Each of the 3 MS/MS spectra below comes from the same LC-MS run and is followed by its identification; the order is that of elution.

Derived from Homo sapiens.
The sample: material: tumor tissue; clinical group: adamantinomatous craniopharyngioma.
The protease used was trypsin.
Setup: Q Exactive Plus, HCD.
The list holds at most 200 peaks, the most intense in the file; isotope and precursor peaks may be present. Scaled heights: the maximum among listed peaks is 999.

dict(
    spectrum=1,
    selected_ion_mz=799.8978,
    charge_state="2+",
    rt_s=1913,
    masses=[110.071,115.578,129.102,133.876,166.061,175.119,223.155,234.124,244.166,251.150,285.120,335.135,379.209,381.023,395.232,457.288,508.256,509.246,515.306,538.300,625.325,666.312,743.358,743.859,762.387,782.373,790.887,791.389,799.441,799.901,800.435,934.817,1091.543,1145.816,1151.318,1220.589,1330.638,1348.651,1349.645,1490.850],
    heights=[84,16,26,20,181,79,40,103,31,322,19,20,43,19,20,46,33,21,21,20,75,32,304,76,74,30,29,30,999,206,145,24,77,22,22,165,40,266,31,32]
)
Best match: IHQESELHSYLSR
Confidence: 0.99
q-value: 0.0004
Peak annotations: immonium H = 110.071 | y(1) = 175.119 | a(2) = 223.155 | b(2) = 251.150 | b(3) = 379.209 | b(4) = 508.256 | y(4) = 538.300 | y(5) = 625.325 | y(11)-NH3^2 = 666.312 | y(12)^2 = 743.358 | y(12)^2 isotope = 743.859 | y(6) = 762.387 | precursor-H2O^2 = 790.887 | precursor-H2O^2 isotope = 791.389 | precursor^2 = 799.901 | y(9) = 1091.543 | y(10) = 1220.589 | y(11)-H2O = 1330.638 | y(11) = 1348.651 | y(11) isotope = 1349.645

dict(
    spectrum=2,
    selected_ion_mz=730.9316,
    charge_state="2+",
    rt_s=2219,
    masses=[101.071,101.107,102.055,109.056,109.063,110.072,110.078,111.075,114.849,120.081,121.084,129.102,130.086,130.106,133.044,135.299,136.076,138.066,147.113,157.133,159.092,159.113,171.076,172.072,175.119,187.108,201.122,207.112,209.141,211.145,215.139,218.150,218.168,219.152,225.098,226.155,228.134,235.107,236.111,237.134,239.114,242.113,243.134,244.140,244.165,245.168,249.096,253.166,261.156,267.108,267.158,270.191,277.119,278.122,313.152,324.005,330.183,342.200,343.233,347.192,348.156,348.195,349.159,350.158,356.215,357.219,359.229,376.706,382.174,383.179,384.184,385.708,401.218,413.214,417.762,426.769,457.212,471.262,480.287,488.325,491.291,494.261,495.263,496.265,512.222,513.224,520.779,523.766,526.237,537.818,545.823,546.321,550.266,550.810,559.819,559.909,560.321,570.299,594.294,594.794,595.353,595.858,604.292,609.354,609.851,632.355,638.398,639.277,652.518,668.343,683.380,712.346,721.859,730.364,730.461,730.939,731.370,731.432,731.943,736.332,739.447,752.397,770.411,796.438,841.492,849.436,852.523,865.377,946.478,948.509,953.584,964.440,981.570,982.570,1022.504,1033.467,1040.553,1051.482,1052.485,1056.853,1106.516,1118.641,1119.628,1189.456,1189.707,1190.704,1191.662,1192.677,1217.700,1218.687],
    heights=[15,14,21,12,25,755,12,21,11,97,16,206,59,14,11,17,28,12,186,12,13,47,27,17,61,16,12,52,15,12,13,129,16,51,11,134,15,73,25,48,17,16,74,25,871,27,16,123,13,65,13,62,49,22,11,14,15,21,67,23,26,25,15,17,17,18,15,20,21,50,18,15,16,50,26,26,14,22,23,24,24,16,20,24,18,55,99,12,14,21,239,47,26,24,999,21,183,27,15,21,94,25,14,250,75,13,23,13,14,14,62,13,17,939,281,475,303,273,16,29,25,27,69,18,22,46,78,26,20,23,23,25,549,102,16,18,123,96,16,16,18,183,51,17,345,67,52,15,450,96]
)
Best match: IRPTAVTLEHVPK
Confidence: 0.99
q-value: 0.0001
Peak annotations: immonium K = 101.107 | immonium E = 102.055 | immonium H = 110.072 | immonium H isotope = 111.075 | y(1)-H2O = 129.102 | y(1)-NH3 = 130.086 | y(1)-H2O isotope = 130.106 | y(1) = 147.113 | internal VT = 201.122 | internal HV-CO = 209.141 | internal TL = 215.139 | y(2)-H2O = 226.155 | internal HV = 237.134 | internal EH-CO = 239.114 | internal LE = 243.134 | internal LE isotope = 244.140 | y(2) = 244.165 | y(2) isotope = 245.168 | internal EH-H2O = 249.096 | b(2)-NH3 = 253.166 | internal EH = 267.108 | b(2) = 270.191 | y(3) = 343.233 | b(8)-H2O^2 = 417.762 | b(8)^2 = 426.769 | y(4) = 480.287 | b(9)^2 = 491.291 | b(10)-H2O^2 = 550.810 | b(10)^2 = 559.819 | b(10)^2 isotope = 560.321 | b(11)^2 = 609.354 | b(11)^2 isotope = 609.851 | b(6) = 638.398 | b(7) = 739.447 | b(8) = 852.523 | b(9) = 981.570 | b(9) isotope = 982.570 | b(10) = 1118.641 | a(11) = 1189.707 | a(11) isotope = 1190.704 | y(11) = 1191.662 | b(11) = 1217.700

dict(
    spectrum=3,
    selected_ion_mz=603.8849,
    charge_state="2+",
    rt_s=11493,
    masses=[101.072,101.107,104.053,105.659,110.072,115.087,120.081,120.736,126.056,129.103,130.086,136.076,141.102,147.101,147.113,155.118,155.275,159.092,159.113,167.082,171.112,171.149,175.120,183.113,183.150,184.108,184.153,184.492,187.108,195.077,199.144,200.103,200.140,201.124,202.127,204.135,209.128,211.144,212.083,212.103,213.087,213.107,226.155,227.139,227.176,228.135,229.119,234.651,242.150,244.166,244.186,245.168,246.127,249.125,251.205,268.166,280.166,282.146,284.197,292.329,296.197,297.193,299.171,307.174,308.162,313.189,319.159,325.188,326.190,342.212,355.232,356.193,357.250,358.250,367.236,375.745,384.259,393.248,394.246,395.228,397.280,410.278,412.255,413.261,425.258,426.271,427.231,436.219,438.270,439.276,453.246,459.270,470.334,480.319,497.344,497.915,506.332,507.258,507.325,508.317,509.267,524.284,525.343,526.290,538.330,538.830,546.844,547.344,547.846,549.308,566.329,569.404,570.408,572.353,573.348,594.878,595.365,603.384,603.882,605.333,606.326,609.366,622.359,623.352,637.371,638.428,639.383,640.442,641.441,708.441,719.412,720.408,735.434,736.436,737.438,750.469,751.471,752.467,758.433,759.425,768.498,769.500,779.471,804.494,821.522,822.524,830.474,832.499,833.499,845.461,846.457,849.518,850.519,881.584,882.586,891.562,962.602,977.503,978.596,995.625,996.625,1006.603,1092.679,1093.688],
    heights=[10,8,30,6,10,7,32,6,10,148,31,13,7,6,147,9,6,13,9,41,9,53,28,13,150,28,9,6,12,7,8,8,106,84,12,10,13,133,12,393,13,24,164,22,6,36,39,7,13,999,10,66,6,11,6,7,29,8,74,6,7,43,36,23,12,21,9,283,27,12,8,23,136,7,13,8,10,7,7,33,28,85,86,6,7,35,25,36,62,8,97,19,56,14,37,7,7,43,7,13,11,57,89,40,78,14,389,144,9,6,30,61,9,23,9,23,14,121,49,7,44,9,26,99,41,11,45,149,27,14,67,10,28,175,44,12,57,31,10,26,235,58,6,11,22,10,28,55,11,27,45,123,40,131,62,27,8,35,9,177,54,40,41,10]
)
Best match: KGSLLHLTLPK
Confidence: 0.90
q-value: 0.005
Peak annotations: a(1) = 101.107 | immonium H = 110.072 | y(1)-H2O = 129.103 | y(1)-NH3 = 130.086 | y(1) = 147.113 | y(2)-H2O = 226.155 | y(2)-NH3 = 227.139 | y(2) = 244.166 | y(2) isotope = 245.168 | y(3) = 357.250 | y(3) isotope = 358.250 | precursor-H2O^2 = 594.878 | precursor-NH3^2 = 595.365 | precursor^2 = 603.882 | y(6) = 708.441 | y(7)-NH3 = 804.494 | y(7) = 821.522 | y(7) isotope = 822.524 | b(8)-H2O = 832.499 | b(8)-H2O isotope = 833.499
Another precursor seems to contribute: DLMSWINGIR, charge 2, m/z 602.81; its peaks: y(1) = 175.120 | b(2) = 229.119 | y(4) = 459.270 | y(5) = 572.353 | y(6) = 758.433 | y(7) = 845.461